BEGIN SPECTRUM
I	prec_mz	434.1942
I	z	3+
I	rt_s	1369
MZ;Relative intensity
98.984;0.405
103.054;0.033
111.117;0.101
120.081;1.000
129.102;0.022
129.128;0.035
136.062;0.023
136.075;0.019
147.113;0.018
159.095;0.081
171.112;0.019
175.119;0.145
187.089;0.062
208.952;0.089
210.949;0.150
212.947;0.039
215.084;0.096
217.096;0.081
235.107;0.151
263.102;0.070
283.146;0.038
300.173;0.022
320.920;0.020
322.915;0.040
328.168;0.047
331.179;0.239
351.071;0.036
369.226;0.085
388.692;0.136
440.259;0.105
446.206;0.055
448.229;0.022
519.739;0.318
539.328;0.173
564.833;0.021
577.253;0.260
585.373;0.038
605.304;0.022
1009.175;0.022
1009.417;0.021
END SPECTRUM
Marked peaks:
120.081	imm(F)
175.119	y1
235.107	a2
263.102	b2
331.179	y5^2
388.692	y6^2
446.206	y7^2
448.229	y3
519.739	y8^2
577.253	y9^2
Peptide call: FDFDDGRWSR
Est. probability: 0.99
PTMs: none; Precursor error: -1.9 ppm; Intensity explained: 55%; Bond coverage: 7 of 9; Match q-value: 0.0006; Source protein: Esterase lipase family protein (CCNA_00037, A0A0H3C2K6); Protein's organism: Caulobacter vibrioides; Measured neutral mass: 1299.561 Da; Order taken from the database: G6-R7, W8-S9

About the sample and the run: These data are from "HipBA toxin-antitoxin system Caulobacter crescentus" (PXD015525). The sample comes from Caulobacter vibrioides NA1000. Sample details: strain: NA1000; material: cells; genotype: wild type; time: exponential phase; medium: PYE; extract: SCX fraction, IMAC phosphopeptide enrichment. Digested with trypsin. MS2 spectra: HCD, acquired on Q Exactive.